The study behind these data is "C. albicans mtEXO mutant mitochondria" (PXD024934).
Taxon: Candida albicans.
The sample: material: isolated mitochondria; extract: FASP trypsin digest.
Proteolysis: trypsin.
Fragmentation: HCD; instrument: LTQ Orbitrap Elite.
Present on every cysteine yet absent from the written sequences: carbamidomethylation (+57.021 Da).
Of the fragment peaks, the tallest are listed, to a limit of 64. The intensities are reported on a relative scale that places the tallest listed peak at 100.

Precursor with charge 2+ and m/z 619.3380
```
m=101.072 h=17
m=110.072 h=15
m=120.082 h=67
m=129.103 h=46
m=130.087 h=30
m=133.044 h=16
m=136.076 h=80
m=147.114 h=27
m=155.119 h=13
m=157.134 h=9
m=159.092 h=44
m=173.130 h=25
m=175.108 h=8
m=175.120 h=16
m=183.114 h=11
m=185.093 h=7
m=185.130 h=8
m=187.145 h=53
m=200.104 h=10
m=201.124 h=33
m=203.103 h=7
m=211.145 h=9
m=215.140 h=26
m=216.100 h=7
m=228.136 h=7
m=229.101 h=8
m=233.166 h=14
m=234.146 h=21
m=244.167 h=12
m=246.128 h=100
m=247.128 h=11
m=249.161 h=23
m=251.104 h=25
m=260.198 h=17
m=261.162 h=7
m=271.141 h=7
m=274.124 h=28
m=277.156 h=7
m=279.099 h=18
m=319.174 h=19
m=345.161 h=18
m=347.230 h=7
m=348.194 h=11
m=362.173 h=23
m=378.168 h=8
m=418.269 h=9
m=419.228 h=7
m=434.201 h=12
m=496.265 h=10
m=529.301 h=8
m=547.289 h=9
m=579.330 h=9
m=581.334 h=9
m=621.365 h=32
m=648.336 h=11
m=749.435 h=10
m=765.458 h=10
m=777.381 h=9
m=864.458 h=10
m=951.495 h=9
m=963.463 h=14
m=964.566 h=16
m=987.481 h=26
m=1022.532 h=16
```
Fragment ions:
mz,ion
147.114,y1 +K
234.146,y2 +S
347.230,y3 +I
418.269,y4 +A
581.334,y5 +Y
765.458,y7 +AL
274.124,b2 +CL
345.161,b3 +A
129.103,y1-H2O
130.087,y1-NH3
133.044,a1
246.128,a2
271.141,int(AQA)
348.194,int(ALY)
101.072,Imm-Q
136.076,Imm-Y
Top candidate: CLAQALYAISK
Estimated probability: 0.99
Other contenders: none found
Molecular formula: C55H92N14O16S
Calculated monoisotopic mass: 1236.6536 Da
Error: +6.3 ppm
Share of listed intensity explained: 36%
Species: Candida albicans
Residues whose order the peaks leave open: C1-L2, A5-L6